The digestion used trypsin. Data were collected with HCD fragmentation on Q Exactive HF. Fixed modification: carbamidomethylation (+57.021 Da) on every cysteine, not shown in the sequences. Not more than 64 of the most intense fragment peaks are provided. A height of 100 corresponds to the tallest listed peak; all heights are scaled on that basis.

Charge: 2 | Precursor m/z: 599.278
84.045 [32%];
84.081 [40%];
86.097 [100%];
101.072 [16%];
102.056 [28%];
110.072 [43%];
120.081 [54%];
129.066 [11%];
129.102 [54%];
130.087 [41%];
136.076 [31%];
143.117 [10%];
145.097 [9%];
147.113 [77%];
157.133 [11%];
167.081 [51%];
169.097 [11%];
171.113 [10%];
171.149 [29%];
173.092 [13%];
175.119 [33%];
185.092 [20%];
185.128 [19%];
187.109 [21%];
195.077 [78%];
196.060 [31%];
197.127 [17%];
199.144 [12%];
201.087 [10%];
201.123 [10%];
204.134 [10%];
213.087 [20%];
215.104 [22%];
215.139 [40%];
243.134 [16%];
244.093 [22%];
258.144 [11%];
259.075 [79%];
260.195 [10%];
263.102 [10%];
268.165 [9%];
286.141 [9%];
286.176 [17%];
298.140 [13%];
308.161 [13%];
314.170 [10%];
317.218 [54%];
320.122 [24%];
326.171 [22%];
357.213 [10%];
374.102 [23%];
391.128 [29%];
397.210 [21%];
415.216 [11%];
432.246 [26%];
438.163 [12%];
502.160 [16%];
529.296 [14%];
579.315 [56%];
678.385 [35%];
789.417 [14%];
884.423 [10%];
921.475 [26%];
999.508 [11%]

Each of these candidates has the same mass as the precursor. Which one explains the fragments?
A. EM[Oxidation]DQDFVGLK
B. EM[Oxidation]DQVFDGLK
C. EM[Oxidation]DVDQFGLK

EM[Oxidation]DQVFDGLK, labeled B.

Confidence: 0.99
Annotated peaks:
Imm-E-18: 84.045
Imm-K-17: 84.081
Imm-L/I: 86.097
Imm-Q: 101.072
a_1: 102.056
Imm-F: 120.081
y_1-18: 129.102
y_1-17: 130.087
y_1: 147.113
b_2-64: 213.087
b_2-18: 259.075
y_2: 260.195
internal DGL: 286.141
y_3: 317.218
internal FDG: 320.122
b_3-18: 374.102
internal M[Oxidation]DQ: 391.128
y_4-17: 415.216
y_4: 432.246
b_4-18: 502.160
y_5: 579.315
y_6: 678.385
y_7-17: 789.417
y_8: 921.475